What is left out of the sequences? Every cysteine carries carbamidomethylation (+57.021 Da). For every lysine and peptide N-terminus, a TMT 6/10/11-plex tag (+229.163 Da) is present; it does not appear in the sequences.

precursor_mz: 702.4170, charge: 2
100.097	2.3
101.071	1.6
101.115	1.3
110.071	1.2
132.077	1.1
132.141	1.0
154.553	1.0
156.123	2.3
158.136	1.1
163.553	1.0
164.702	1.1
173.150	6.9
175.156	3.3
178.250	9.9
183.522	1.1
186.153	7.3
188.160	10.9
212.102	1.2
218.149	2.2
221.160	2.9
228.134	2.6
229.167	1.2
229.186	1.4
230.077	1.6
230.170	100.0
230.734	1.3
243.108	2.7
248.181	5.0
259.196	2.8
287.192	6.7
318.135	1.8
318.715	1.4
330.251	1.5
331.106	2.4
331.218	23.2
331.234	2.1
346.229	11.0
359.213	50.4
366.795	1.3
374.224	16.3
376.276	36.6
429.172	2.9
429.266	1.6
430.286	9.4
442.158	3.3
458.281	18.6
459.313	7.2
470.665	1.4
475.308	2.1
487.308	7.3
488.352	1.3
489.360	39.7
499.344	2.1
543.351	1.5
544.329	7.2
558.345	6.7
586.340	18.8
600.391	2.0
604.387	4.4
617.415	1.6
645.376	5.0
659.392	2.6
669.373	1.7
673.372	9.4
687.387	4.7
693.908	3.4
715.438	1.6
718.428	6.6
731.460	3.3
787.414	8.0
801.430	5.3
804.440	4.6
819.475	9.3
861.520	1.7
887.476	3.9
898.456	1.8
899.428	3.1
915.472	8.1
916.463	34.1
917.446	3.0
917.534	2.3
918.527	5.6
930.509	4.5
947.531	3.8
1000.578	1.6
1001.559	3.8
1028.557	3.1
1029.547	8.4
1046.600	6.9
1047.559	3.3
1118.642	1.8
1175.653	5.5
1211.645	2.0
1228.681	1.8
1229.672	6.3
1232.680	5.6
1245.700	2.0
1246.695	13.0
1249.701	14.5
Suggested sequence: GSIGENQIK
Assignment confidence: 99%
Mods: only the fixed ones
Error: +0.6 ppm
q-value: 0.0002
From protein: Isoform 4 of Caldesmon (CALD1, Q05682-4)
Protein's organism: Homo sapiens
Order taken from the database: none
What each peak is: immonium Q = 101.071; intact tag = 230.170; a1 = 259.196; b1 = 287.192; a2 = 346.229; b2 = 374.224; y1 = 376.276; GENQ internal = 429.172; a3 = 459.313; b3 = 487.308; y2 = 489.360; b4 = 544.329; y3-NH3 = 600.391; y3 = 617.415; a5 = 645.376; b5 = 673.372; prec-NH3++ = 693.908; y4 = 731.460; b6 = 787.414; a7 = 887.476; b7 = 915.472; y6 = 917.534; b8 = 1028.557

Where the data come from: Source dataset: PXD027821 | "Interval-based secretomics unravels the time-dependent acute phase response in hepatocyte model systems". The sample derives from Homo sapiens. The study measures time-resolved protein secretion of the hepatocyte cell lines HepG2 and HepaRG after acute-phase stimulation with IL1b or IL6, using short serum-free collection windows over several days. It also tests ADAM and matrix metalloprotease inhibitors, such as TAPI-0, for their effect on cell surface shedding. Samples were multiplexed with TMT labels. Sample details: material: secretome (cell culture supernatant). The sample was digested using trypsin. Spectrometer: Q Exactive.